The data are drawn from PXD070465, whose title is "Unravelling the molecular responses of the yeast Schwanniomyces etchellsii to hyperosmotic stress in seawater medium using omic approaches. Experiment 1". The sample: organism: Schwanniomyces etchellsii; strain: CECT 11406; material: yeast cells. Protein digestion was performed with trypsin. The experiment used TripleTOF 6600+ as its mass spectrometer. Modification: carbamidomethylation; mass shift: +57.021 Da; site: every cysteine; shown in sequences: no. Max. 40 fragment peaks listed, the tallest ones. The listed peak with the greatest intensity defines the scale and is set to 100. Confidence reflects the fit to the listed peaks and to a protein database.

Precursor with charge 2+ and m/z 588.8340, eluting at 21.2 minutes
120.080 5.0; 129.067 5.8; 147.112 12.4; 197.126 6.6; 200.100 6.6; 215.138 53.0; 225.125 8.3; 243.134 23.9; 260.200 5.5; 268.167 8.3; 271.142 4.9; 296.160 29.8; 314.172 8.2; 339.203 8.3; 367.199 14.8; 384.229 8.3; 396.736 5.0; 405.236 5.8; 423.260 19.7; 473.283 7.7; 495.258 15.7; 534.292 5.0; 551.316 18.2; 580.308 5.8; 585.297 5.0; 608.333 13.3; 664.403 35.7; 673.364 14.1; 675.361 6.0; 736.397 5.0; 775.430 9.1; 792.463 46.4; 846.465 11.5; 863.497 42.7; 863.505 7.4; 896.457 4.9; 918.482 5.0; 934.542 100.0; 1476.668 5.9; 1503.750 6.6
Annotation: 147.112 = y1+, 215.138 = a2+, 225.125 = b2-H2O+, 243.134 = b2+, 260.200 = y2+, 271.142 = AAQ internal, 296.160 = b3-H2O+, 314.172 = b3+, 367.199 = b4-H2O+, 396.736 = y6++, 423.260 = y3+, 495.258 = b5-H2O+, 534.292 = y4-NH3+, 551.316 = y4+, 608.333 = b6-H2O+, 664.403 = y5+, 736.397 = b7-H2O+, 775.430 = y6-NH3+, 792.463 = y6+, 846.465 = y7-NH3+, 863.497 = y7+, 934.542 = y8+
Matches:
* EIAAQLQYLK	near certain, 99%
Chemical formula: C54H89N13O16 | Theoretical neutral mass: 1175.6550 Da | Explained intensity: 80% | Backbone bonds with an ion: 8 of 9 | Precursor neutral mass: 1175.653 Da | Order not shown by the fragments: E1-I2